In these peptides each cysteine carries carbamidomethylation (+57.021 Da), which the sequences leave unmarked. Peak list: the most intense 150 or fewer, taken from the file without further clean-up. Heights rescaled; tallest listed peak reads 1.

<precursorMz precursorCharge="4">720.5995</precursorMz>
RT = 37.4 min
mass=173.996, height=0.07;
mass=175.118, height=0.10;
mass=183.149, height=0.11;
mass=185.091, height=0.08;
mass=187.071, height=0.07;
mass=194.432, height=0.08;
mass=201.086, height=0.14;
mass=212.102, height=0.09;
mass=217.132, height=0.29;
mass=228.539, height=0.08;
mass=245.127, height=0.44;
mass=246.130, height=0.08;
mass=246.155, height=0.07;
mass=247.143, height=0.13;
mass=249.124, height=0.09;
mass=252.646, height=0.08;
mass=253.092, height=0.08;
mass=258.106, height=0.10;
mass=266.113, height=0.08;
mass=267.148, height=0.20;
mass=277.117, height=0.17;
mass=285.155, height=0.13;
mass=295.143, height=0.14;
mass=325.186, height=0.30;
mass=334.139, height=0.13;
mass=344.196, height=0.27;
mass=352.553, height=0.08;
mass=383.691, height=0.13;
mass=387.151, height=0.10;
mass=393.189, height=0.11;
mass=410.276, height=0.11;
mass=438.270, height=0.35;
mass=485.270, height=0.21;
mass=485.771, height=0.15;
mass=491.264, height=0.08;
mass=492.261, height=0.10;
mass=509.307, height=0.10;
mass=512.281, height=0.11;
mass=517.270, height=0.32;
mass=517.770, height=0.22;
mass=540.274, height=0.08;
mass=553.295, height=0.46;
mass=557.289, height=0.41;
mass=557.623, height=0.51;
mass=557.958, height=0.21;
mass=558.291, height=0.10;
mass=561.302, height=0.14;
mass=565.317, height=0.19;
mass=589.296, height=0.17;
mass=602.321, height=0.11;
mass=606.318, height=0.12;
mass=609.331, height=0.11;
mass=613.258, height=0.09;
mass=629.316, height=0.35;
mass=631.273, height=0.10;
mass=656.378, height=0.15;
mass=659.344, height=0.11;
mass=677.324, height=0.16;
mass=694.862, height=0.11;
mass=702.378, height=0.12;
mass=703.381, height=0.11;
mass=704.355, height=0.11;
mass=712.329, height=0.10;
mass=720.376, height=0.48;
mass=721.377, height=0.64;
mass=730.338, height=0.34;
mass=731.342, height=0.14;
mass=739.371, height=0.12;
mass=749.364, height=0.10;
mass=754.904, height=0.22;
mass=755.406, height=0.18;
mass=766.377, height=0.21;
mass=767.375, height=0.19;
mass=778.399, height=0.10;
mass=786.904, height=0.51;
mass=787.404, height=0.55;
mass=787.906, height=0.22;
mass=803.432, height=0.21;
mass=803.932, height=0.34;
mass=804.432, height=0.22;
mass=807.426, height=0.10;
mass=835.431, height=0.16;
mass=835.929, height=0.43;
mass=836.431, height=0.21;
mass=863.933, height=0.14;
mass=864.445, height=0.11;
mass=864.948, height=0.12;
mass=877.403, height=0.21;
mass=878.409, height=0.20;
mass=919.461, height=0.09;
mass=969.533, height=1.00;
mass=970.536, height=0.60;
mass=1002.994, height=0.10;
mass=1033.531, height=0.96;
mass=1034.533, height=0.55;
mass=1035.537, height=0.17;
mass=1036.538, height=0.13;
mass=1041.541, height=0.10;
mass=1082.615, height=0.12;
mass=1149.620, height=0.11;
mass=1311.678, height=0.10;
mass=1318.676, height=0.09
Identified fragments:
| m/z | ion |
|---|---|
| 175.118 | y1 +R |
| 246.155 | y2 +A |
| 393.189 | y3 +M(ox) |
| 492.261 | y4 +V |
| 629.316 | y5 +H |
| 766.377 | y6 +H |
| 383.691 | y6^2+ |
| 1033.531 | y9 +PGI |
| 517.270 | y9^2+ |
| 602.321 | y11^2+ +GL |
| 659.344 | y12^2+ +N |
| 694.862 | y13^2+ +A |
| 786.904 | y15^2+ +PS |
| 835.431 | y16^2+ +P |
| 557.289 | y16^3+ |
| 863.933 | y17^2+ +G |
| 187.071 | b2 +EG |
| 258.106 | b3 +A |
| 387.151 | b4 +E |
| 631.273 | b6 +PF |
| 730.338 | b7 +V |
| 877.403 | b8 +F |
| 565.317 | y5-CH4SO |
| 702.378 | y6-CH4SO |
| 919.461 | y8-NH3 |
| 969.533 | y9-CH4SO |
| 485.270 | y9-CH4SO^2+ |
| 1082.615 | y10-CH4SO |
| 754.904 | y15-CH4SO^2+ |
| 778.399 | y15-NH3^2+ |
| 803.432 | y16-CH4SO^2+ |
| 613.258 | b6-H2O |
| 712.329 | b7-H2O |
| 285.155 | internal-NGL |
| 325.186 | internal-GLPG |
| 334.139 | internal-FEG |
| 344.196 | internal-PFV |
| 491.264 | internal-PFVF |
| 540.274 | internal-PSANGL |
| 767.375 | internal-PFVFFE |
| 485.771 | y9-CH4SO^2+ isotope |
| 517.770 | y9^2+ isotope |
| 557.623 | y16^3+ isotope |
| 557.958 | y16^3+ 2nd isotope |
| 558.291 | y16^3+ 3rd isotope |
| 731.342 | b7 isotope |
| 755.406 | y15-CH4SO^2+ isotope |
| 787.404 | y15^2+ isotope |
| 787.906 | y15^2+ 2nd isotope |
| 803.932 | y16-CH4SO^2+ isotope |
| 804.432 | y16-CH4SO^2+ 2nd isotope |
| 878.409 | b8 isotope |
| 970.536 | y9-CH4SO isotope |
| 1034.533 | y9 isotope |
| 1035.537 | y9 2nd isotope |
| 1036.538 | y9 3rd isotope |
Candidate peptides: {"EGAEPFVFFEGPPSANGLPGIHHVM(ox)AR": 0.99}
Mass error: -6.0 ppm | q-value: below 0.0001 | Source protein: Isoleucine--tRNA ligase (ileS, A5FM29)

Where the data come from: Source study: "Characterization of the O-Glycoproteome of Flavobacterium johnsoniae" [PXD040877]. The material is from Flavobacterium johnsoniae UW101. Sample details: strain: UW101; material: soluble fraction; extract: SDS-PAGE gel bands, trypsin digest. The peptides come from proteins digested with trypsin. Measurements were performed with Orbitrap Fusion Lumos as the instrument.